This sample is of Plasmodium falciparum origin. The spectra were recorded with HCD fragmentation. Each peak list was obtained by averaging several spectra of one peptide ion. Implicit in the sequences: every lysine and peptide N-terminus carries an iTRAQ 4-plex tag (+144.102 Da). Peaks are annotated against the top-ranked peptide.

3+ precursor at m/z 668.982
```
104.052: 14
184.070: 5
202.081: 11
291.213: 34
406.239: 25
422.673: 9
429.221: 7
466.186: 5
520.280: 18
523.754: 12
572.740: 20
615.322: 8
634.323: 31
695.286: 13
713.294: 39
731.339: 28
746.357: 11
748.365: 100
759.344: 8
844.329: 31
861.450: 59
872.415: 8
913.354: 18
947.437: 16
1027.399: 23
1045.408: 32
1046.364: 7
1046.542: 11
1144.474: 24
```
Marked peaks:
m/z 104.052: M immonium
m/z 184.070: SN-H2O internal
m/z 202.081: SN internal
m/z 291.213: y1
m/z 406.239: y2
m/z 429.221: b3-H3PO4
m/z 520.280: y3
m/z 615.322: b5-H3PO4
m/z 634.323: y4
m/z 695.286: b5-H2O
m/z 713.294: b5
m/z 731.339: y5-NH3
m/z 746.357: b6-H3PO4
m/z 748.365: y5
m/z 844.329: b6
m/z 861.450: y6
m/z 913.354: b7-H2O
m/z 947.437: b8-H3PO4
m/z 1027.399: b8-H2O
m/z 1045.408: b8
m/z 1144.474: b9
Best match: NTS[Phospho]SVMSNVINNNDK (confidence 65%); or NT[Phospho]SSVMSNVINNNDK (confidence 30%)